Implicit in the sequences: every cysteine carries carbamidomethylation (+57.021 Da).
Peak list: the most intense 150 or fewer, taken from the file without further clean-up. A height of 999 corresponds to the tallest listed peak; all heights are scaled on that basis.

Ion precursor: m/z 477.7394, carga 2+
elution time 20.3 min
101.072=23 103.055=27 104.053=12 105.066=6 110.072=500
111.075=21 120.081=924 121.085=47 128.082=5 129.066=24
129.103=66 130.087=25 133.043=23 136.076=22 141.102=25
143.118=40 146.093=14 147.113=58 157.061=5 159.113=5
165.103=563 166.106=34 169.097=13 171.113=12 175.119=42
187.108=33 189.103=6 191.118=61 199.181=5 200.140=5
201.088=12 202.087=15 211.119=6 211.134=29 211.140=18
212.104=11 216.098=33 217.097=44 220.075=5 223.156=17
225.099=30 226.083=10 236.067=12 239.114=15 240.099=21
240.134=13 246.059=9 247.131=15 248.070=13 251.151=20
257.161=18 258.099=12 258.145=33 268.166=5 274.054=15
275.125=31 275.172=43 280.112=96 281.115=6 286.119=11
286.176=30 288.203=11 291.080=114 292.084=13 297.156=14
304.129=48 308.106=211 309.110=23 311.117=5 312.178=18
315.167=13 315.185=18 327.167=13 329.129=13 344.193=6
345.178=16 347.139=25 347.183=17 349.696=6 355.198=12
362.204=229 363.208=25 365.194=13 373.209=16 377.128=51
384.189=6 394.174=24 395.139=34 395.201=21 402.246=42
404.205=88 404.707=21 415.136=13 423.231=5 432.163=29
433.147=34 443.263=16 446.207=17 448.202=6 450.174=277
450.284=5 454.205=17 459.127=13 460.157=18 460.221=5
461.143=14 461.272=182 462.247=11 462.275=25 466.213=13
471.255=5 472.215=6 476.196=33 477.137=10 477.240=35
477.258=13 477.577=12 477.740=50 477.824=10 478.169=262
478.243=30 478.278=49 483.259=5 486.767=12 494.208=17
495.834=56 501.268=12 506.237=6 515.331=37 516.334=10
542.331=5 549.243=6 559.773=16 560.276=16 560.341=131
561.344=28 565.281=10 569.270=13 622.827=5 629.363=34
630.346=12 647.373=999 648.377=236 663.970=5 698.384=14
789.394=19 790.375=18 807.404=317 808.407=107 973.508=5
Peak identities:
m/z 101.072: imm(Q)
m/z 120.081: imm(F)
m/z 121.085: imm(F) iso1
m/z 129.103: y1-H2O
m/z 130.087: y1-NH3
m/z 133.043: imm(C(cam))
m/z 147.113: y1
m/z 159.113: int(SV-CO)
m/z 169.097: int(SV-H2O)
m/z 187.108: int(SV)
m/z 216.098: int(SQ)
m/z 220.075: int(CS-CO)
m/z 248.070: int(CS)
m/z 257.161: y2-H2O
m/z 258.145: y2-NH3
m/z 268.166: int(SVV-H2O)
m/z 275.172: y2
m/z 280.112: a2
m/z 281.115: a2 iso1
m/z 286.176: int(SVV)
m/z 297.156: int(VSQ-H2O)
m/z 308.106: b2
m/z 309.110: b2 iso1
m/z 315.167: int(VSQ)
m/z 315.185: y6-H2O++
m/z 329.129: int(CSV-H2O)
m/z 344.193: y3-H2O
m/z 345.178: y3-NH3
m/z 347.139: int(CSV)
m/z 362.204: y3
m/z 363.208: y3 iso1
m/z 373.209: int(SVVS)
m/z 377.128: b3-H2O
m/z 395.139: b3
m/z 395.201: y7-H2O++
m/z 404.205: y7++
m/z 404.707: y7++ iso1
m/z 443.263: y4-H2O
m/z 446.207: int(CSVV)
m/z 461.272: y4
m/z 462.275: y4 iso1
m/z 466.213: a4
m/z 477.740: precursor++
m/z 478.243: precursor++ iso1
m/z 494.208: b4
m/z 542.331: y5-H2O
m/z 560.341: y5
m/z 561.344: y5 iso1
m/z 629.363: y6-H2O
m/z 630.346: y6-NH3
m/z 647.373: y6
m/z 648.377: y6 iso1
m/z 789.394: y7-H2O
m/z 790.375: y7-NH3
m/z 807.404: y7
m/z 808.407: y7 iso1
Interpretation: FCSVVSQK
Probability: 99%
Chemical formula: C41H67N11O13S | Bond coverage: 7 of 7 | Stretches of unproven order: none

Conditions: Sample species: Homo sapiens. Conditions of this sample: strain: U2OS; material: cells; method: Q Exactive HF; fraction: F4. Digestion: trypsin. Precursor fragmentation: HCD.